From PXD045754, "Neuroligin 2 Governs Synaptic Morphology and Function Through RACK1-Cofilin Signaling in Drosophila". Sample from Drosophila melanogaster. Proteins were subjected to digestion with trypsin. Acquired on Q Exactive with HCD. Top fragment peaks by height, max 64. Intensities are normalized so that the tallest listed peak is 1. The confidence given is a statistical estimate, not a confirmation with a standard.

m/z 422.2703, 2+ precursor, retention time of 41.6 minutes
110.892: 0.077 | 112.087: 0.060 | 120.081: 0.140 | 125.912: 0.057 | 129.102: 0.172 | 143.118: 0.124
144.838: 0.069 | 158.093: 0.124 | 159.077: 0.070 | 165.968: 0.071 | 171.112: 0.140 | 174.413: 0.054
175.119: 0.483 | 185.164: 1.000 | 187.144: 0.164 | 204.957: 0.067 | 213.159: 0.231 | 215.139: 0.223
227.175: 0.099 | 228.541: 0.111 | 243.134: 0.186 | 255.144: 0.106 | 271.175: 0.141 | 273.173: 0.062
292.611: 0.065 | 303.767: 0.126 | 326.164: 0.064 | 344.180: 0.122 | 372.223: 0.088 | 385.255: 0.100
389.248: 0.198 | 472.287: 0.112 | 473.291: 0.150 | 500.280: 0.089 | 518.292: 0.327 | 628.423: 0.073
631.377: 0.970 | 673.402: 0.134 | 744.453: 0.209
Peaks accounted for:
185.164 → a2
631.377 → y5
175.119 → y1
518.292 → y4
213.159 → b2
215.139 → int. TL
744.453 → y6
389.248 → y3
243.134 → int. LE
187.144 → int. TL-CO
271.175 → y2-NH3
158.093 → y1-NH3
344.180 → int. LET
227.175 → int. IL
500.280 → y4-H2O
372.223 → y3-NH3
112.087 → imm. R-NH3
Suggested sequence: VILETLR
How sure: confident, 99%
Elemental formula: C38H70N10O11; Monoisotopic mass: 842.5226 Da; Precursor mass error: +4.1 ppm; Bond coverage: 5 of 6; Organism: Drosophila melanogaster; Observed mass: 842.526 Da